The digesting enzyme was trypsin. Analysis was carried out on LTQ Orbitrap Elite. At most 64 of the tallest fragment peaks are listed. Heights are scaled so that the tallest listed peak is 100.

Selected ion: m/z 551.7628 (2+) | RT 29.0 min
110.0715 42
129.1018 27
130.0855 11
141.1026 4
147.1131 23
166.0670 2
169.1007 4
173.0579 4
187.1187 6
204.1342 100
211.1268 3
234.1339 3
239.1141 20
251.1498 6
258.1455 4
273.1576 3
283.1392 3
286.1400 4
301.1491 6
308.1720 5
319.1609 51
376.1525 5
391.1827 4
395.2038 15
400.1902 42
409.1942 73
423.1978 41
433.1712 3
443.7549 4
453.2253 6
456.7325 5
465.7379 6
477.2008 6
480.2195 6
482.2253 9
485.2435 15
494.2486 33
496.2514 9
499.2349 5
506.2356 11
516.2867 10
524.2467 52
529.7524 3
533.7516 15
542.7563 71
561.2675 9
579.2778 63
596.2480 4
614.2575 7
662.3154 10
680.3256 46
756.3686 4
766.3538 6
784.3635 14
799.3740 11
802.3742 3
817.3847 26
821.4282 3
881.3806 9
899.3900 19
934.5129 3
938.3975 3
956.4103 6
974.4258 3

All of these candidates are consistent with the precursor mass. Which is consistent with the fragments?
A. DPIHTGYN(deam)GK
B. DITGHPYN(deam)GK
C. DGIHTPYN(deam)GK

C

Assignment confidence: 99%
Peak annotations:
- 110.07: H immonium
- 129.10: y1-H2O
- 130.09: y1-NH3
- 147.11: y1
- 173.06: b2
- 204.13: y2
- 239.11: HT internal
- 251.15: IH internal
- 258.15: a3
- 286.14: b3
- 301.15: y3-H2O
- 308.17: GIH internal
- 319.16: y3
- 376.15: PYN(deam) internal
- 395.20: a4
- 400.19: y7-H2O^2
- 409.19: y7^2
- 423.20: b4
- 433.17: PYN(deam)G internal
- 456.73: y8-H2O^2
- 465.74: y8^2
- 477.20: TPYN(deam) internal
- 482.23: y4
- 485.24: y9-H2O^2
- 494.25: y9^2
- 496.25: a5
- 506.24: b5-H2O
- 524.25: b5
- 542.76: precursor-H2O^2
- 579.28: y5
- 662.32: y6-H2O
- 680.33: y6
- 756.37: a7
- 766.35: b7-H2O
- 784.36: b7
- 799.37: y7-H2O
- 817.38: y7
- 881.38: b8-H2O
- 899.39: b8
- 938.40: b9-H2O
- 956.41: b9